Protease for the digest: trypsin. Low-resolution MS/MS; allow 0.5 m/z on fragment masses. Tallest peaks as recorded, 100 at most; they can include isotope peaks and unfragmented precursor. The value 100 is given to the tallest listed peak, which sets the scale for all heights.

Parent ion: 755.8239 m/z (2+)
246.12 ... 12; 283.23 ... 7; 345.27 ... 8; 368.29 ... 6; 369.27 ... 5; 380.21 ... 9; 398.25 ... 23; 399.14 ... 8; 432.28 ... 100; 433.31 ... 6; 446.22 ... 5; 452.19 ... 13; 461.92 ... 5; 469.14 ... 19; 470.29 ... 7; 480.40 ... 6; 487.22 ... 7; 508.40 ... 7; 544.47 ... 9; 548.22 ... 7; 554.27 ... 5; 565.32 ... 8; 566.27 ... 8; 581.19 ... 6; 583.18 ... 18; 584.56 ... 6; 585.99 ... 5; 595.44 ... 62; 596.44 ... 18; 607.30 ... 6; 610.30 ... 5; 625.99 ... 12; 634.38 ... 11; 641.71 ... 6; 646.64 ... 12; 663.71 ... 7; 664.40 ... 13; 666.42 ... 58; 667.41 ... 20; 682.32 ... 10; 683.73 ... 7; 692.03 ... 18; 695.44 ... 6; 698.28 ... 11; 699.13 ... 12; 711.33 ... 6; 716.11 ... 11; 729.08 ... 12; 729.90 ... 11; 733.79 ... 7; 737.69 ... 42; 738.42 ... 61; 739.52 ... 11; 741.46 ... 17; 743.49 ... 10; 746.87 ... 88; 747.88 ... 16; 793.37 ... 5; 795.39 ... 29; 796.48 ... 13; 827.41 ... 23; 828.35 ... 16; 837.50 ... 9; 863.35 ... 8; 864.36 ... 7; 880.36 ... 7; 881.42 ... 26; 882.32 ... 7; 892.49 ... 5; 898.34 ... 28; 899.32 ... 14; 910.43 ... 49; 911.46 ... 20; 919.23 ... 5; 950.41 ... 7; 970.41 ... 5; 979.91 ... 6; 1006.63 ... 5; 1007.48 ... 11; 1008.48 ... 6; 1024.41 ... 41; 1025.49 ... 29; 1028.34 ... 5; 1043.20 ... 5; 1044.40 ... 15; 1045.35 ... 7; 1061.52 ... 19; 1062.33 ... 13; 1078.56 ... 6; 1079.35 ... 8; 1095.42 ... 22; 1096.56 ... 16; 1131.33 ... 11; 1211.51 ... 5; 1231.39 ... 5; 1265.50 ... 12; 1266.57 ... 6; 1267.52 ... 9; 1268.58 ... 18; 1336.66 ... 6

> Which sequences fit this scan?
ENGDANDEAYSVAR
Estimated confidence: 0.99

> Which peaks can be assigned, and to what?
mz,ion
432.28,y4+
746.87,precursor-H2O++
595.44,y5+
666.42,y6+
910.43,y8+
1024.41,y9+
795.39,y7+
1025.49,y9+ iso1
898.34,b9-H2O+
398.25,b4-H2O+ or y7++
827.41,b8-H2O+
1095.42,y10+
667.41,y6+ iso1
911.46,y8+ iso1
1061.52,b10-H2O+
469.14,b5-H2O+
583.18,b6-H2O+
596.44,y5+ iso1
1096.56,y10+ iso1
796.48,y7+ iso1
246.12,y2+
699.13,b7-NH3+
1265.50,b12+
698.28,b7-H2O+
1007.48,y9-NH3+
716.11,b7+
634.38,y12++
1267.52,y12+
1079.35,b10+
345.27,y3+
283.23,b3-H2O+
487.22,b5+
548.22,y10++
1008.48,y9-NH3+ iso1
1266.57,b12+ iso1
1078.56,y10-NH3+
433.31,y4+ iso1
1336.66,b13+
892.49,y8-H2O+